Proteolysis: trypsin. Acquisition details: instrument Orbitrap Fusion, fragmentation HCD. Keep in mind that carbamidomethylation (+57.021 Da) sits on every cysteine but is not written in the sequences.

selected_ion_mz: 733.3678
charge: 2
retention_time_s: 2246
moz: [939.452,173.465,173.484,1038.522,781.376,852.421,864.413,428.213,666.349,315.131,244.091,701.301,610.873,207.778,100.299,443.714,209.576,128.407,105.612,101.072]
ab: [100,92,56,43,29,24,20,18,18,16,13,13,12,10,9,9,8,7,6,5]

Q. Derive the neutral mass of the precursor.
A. 1464.721 Da, from (m/z − 1.00728) × 2.

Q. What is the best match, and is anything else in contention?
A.
#1 AGDALVSAN[Deamidated]GASYLR [98%]

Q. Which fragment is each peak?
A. a2 101.072 | b3 244.091 | b4 315.131 | b5 428.213 | y6 666.349 | y7 781.376 | y8 852.421 | y9 939.452 | y10 1038.522

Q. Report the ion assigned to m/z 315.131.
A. m/z 315.131 is b4: the first 4 residues (AGDA), charge 1+.

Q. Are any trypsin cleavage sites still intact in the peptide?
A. None present.